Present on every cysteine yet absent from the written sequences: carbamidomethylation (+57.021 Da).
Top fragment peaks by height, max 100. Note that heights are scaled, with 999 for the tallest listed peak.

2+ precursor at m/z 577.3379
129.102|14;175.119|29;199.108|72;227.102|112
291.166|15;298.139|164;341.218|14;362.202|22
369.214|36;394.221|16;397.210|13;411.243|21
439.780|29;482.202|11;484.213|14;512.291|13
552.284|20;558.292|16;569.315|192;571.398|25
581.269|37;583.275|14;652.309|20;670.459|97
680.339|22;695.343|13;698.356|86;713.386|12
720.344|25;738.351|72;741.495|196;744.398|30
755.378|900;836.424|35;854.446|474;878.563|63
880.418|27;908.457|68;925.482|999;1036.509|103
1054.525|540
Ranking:
1) SSTHAVLVALR: 90%
Modified residues: none | Formula: C50H88N16O15 | Mass error: -0.2 ppm | Share of listed intensity explained: 10% | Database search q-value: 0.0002 | From protein: Proteasome subunit alpha type (PPAR00522_LOCUS9198, A0A7S0V2Z9) | Location: 40-50 | Residues whose order the peaks leave open: S1-T3, L7-L10
Marked peaks: [(175.12, "y1"), (439.78, "y8++"), (484.21, "b5"), (571.40, "y5"), (583.28, "b6"), (670.46, "y6"), (741.50, "y7"), (878.56, "y8")]

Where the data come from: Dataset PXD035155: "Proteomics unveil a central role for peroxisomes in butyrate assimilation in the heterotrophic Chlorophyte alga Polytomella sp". This one is from Polytomella sp. SAG 198.80. Sample details: strain: SAG 198.80; material: cells; medium: HBP medium with butyrate (1 gC/L); time: exponential growth phase. The sample was digested using trypsin. Data acquired on Q Exactive HF.